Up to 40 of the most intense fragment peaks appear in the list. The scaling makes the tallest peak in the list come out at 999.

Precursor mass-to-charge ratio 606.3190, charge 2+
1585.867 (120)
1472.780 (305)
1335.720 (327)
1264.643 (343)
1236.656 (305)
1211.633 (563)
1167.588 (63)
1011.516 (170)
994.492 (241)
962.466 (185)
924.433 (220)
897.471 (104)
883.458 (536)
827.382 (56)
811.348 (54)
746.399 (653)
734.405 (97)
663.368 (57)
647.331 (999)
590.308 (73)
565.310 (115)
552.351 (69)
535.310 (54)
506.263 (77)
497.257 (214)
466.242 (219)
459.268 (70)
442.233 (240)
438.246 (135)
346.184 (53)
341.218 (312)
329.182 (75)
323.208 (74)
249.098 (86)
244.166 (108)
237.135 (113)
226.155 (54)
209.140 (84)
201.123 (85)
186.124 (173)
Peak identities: 201.123 (b2+); 209.140 (internal-HV-CO); 237.135 (internal-HV); 329.182 (b3+); 346.184 (y3+); 438.246 (a4+); 442.233 (y8++); 459.268 (y4+); 466.242 (b4+); 506.263 (y9++); 565.310 (b5+); 590.308 (y5+); 647.331 (y6+); 746.399 (y7+); 883.458 (y8+); 994.492 (y9-NH3+); 1011.516 (y9+); 1211.633 (precursor+)
Call: SIQHVGMINGR (0.99)
Modifications: none; Elemental formula: C50H86N18O15S; Monoisotopic mass: 1210.6241 Da; Precursor error: -0.5 ppm; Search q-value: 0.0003; Source protein: Fatty acid synthase subunit beta (FAS1, P07149); Location: 1625-1635; Specificity: one end was not made by the enzyme; Residues the ladder does not order: S1-I2, N9-R11

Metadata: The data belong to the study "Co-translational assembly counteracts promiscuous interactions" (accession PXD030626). Taxonomy: Saccharomyces cerevisiae. Experimental condition: material: affinity pull-down eluate. The protease here was trypsin. Acquisition instrument: Orbitrap Fusion Lumos. Where isotope peaks gave a fragment's charge, it was converted to its singly charged m/z.